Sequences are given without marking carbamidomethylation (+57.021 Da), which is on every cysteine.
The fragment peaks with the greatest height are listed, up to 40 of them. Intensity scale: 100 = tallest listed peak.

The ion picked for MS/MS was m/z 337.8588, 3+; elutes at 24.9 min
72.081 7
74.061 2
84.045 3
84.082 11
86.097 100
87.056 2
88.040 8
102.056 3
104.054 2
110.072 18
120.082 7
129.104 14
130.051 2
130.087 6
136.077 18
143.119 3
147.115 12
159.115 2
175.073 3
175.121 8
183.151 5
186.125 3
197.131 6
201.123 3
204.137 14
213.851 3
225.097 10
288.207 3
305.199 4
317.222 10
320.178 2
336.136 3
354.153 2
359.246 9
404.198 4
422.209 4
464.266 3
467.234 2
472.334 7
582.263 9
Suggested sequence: SHLEDILGK
Reliability: 99%
Molecular formula: C44H74N12O15; Calculated mass: 1010.5397 Da; Precursor error: +14.7 ppm; Bond coverage: 6 of 8; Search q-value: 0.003; From protein: SUN domain-containing protein 1 (SUN1, O94901); Taxon: Homo sapiens; Neutral mass: 1010.555 Da; Order not fixed by the main ion series: S1-H2, L3-E4
Peak labels:
72.081 7 none
74.061 2 y1++
84.045 3 E-H2O immonium
84.082 11 K-NH3 immonium
86.097 100 L/I immonium
87.056 2 none
88.040 8 D immonium
102.056 3 E immonium
104.054 2 none
110.072 18 H immonium
120.082 7 none
129.104 14 y1-H2O
130.051 2 none
130.087 6 y1-NH3
136.077 18 none
143.119 3 none
147.115 12 y1
159.115 2 y3++
175.073 3 none
175.121 8 none
183.151 5 none
186.125 3 y2-H2O
197.131 6 none
201.123 3 none
204.137 14 y2
213.851 3 none
225.097 10 b2
288.207 3 none
305.199 4 none
317.222 10 y3
320.178 2 b3-H2O
336.136 3 none
354.153 2 none
359.246 9 none
404.198 4 none
422.209 4 none
464.266 3 none
467.234 2 b4
472.334 7 none
582.263 9 b5

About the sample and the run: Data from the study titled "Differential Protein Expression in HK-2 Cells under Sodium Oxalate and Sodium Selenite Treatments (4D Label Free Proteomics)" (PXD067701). The sample was taken from Homo sapiens. Recorded for this sample: strain: HK-2; material: cells. The peptides come from proteins digested with trypsin. Tandem mass spectra were obtained on Q Exactive by means of HCD fragmentation.